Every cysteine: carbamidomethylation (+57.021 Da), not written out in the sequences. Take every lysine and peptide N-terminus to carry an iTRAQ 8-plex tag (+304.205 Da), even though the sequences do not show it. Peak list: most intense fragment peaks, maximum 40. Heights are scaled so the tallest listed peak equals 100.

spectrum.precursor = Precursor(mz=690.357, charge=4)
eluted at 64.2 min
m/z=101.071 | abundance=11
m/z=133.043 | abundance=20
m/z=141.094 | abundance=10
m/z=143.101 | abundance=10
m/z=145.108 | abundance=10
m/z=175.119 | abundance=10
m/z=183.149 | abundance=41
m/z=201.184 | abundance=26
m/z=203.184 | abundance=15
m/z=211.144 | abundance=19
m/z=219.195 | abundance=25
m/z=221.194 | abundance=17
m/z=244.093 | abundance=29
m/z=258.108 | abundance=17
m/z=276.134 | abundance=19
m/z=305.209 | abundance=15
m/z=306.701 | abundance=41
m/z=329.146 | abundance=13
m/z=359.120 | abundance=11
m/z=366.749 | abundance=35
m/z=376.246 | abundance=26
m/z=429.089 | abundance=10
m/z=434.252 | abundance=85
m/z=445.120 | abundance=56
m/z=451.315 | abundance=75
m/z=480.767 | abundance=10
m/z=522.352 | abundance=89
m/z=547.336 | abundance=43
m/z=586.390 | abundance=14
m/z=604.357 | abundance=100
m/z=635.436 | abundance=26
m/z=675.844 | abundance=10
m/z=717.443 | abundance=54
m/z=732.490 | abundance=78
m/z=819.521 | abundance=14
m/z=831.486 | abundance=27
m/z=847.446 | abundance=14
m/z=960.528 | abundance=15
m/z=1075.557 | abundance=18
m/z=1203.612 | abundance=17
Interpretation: EIGINEDQFQEACTSPLAK (0.99)
Modified residues: only the fixed ones
Formula: C105[13C]14H192N30[15N]2O40S
Theoretical neutral mass: 2757.4105 Da
Intensity explained: 74%
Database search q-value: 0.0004
Precursor neutral mass: 2757.399 Da
Stretches of unproven order: F9-T14
Explained peaks:
| m/z | ion |
|---|---|
| 451.315 | y1 |
| 522.352 | y2 |
| 635.436 | y3 |
| 732.490 | y4 |
| 366.749 | y4 2+ |
| 819.521 | y5 |
| 434.252 | b1 |
| 547.336 | b2 |
| 604.357 | b3 |
| 717.443 | b4 |
| 831.486 | b5 |
| 960.528 | b6 |
| 1075.557 | b7 |
| 1203.612 | b8 |
| 183.149 | internal-PL-CO |
| 211.144 | internal-PL |
| 244.093 | internal-NE |
| 258.108 | internal-QE |
| 276.134 | internal-QF |
| 329.146 | internal-QEA |
| 359.120 | internal-NED |
| 101.071 | immonium Q |
| 133.043 | immonium C(cam) |
| 305.209 | whole tag |

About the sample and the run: Organism: Rattus rattus. Proteins were proteolysed with trypsin. Instrument: LTQ Orbitrap Velos, HCD.